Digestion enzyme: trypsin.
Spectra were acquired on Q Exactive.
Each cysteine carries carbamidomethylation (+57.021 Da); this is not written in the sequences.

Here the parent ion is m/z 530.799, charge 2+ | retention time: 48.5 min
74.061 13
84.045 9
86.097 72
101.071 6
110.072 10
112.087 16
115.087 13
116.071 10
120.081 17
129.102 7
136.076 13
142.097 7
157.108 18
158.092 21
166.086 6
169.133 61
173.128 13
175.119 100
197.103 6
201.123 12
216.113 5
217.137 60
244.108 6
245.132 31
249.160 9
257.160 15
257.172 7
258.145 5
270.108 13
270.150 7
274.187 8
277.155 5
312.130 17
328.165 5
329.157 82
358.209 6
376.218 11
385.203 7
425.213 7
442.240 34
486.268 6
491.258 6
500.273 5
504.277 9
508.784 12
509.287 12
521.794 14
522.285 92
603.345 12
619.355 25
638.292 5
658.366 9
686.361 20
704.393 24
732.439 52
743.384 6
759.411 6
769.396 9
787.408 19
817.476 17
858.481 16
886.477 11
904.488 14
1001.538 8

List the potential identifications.
RGDLPFTVR
Estimated confidence: 0.99

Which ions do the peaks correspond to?
74.061: imm. T, 86.097: imm. L/I, 112.087: imm. R-NH3, 120.081: imm. F, 157.108: y1-H2O, 158.092: y1-NH3, 173.128: int(TV-CO), 175.119: y1, 197.103: b2-NH3, 201.123: int(TV), 257.160: y2-NH3, 270.150: b5²⁺, 274.187: y2, 312.130: b3-NH3, 329.157: b3, 358.209: y3-NH3, 385.203: b7-H2O²⁺, 425.213: b4-NH3, 442.240: b4, 521.794: parent-H2O²⁺, 522.285: parent-NH3²⁺, 619.355: y5, 658.366: a6, 686.361: b6, 732.439: y6, 759.411: a7, 769.396: b7-H2O, 787.408: b7, 858.481: a8, 886.477: b8, 904.488: y8
Probable co-eluting peptide: LMITVQTQK (2+), giving 245.132: b2, 376.218: y3, 504.277: y4, 603.345: y5, 704.393: y6, 817.476: y7